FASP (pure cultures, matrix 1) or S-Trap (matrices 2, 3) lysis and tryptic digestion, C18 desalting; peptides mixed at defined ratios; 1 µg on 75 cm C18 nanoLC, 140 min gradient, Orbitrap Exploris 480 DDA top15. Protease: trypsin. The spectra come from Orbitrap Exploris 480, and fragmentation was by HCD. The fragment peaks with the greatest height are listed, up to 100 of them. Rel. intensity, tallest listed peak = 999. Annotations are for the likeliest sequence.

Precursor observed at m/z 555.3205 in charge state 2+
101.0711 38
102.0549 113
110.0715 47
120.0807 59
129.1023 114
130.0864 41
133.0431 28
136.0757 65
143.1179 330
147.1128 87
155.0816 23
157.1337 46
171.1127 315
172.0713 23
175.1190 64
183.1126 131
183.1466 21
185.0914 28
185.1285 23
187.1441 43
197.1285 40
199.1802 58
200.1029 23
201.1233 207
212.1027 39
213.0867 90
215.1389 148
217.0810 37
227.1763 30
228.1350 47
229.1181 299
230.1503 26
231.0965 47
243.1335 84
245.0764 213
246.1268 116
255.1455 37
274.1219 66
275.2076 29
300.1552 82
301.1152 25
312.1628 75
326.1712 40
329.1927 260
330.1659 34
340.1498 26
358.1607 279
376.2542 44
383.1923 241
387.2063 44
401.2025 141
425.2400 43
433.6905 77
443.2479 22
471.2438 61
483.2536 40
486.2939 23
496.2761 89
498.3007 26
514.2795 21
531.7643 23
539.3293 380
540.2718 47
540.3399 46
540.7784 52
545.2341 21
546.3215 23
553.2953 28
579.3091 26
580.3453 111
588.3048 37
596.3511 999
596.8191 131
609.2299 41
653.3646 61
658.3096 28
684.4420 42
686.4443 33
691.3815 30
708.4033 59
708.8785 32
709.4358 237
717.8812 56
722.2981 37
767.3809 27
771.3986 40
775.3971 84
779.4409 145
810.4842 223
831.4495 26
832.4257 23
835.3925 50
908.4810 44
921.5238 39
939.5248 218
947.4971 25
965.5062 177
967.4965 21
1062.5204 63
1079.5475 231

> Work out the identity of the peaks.
- 175.1190: y1
- 329.1927: y3
- 539.3293: y5
- 596.3511: y6
- 709.4358: y7
- 810.4842: y8
- 939.5248: y9
- 171.1127: b2
- 300.1552: b3
- 401.2025: b4
- 312.1628: y3-NH3
- 383.1923: b4-H2O
- 496.2761: b5-H2O
- 553.2953: b6-H2O
- 143.1179: a2
- 155.0816: internal-GP
- 187.1441: internal-TI-CO
- 197.1285: internal-TI-H2O
- 213.0867: internal-ET-H2O
- 215.1389: internal-TI
- 231.0965: internal-ET
- 330.1659: internal-VET
- 443.2479: internal-VETI
- 102.0549: E immonium

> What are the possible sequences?
#1 AVETIGPIPGR (confidence 99%)
Apparently also in the isolation window: LDEILNGEAQGFTKK (3+), giving y1 147.1128, b2 229.1181, y2 275.2076, b3 358.1607, y3 376.2542, b4 471.2438, y5 580.3453, y6 708.4033, y7 779.4409, y8 908.4810, y9 965.5062, y10 1079.5475